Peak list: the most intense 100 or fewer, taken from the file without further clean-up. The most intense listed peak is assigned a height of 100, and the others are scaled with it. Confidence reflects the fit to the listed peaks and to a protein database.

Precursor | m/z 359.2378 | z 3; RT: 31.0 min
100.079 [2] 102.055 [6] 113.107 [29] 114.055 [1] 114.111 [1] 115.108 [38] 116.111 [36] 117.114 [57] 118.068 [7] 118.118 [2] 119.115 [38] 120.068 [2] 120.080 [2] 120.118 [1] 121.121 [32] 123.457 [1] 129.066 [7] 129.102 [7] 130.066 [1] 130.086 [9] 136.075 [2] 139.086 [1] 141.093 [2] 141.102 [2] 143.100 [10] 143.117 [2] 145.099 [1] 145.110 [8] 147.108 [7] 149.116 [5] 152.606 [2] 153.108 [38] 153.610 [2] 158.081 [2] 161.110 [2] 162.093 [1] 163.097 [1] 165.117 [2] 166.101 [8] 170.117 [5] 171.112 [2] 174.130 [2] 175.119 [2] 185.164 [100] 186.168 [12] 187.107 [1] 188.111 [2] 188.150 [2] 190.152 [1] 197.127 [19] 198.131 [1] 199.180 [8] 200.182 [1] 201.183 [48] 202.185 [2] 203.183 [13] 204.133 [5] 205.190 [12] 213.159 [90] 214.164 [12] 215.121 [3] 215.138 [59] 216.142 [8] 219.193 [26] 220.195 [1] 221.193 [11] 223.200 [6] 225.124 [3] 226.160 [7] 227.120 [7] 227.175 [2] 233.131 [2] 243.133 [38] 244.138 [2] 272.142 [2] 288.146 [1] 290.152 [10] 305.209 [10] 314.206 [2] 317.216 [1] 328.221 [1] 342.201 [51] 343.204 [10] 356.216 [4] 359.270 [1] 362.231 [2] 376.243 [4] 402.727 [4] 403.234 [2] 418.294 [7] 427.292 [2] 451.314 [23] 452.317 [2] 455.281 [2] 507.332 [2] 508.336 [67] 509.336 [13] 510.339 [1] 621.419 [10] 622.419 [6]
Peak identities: 102.055 [imm E], 113.107 [reporter], 114.111 [reporter], 115.108 [reporter], 116.111 [reporter], 117.114 [reporter], 118.118 [reporter], 119.115 [reporter], 120.118 [reporter], 121.121 [reporter], 143.117 [internal LG-28], 171.112 [internal LG], 185.164 [a2], 186.168 [a2 13C], 199.180 [internal IL-28], 200.182 [internal IL-28 13C], 213.159 [b2], 214.164 [b2 13C], 215.138 [internal LE-28], 216.142 [internal LE-28 13C], 226.160 [y1^2], 227.175 [internal IL], 243.133 [internal LE], 244.138 [internal LE 13C], 305.209 [whole tag], 314.206 [a3], 342.201 [b3], 343.204 [b3 13C], 356.216 [internal LEI], 451.314 [y1], 452.317 [y1 13C], 455.281 [b4], 508.336 [y2], 509.336 [y2 13C], 510.339 [y2 13C2], 621.419 [y3], 622.419 [y3 13C]
First choice: VLEILGK[iTRAQ8plex]
Confidence in the match: 0.90
Modified residues: an iTRAQ 8-plex tag on K7 | Chemical formula: C43[13C]7H90N11[15N]O13 | Cleavages seen: 5 of 6 | Order not shown by the fragments: V1-L2

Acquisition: Digested with trypsin. Which instrument? Q Exactive.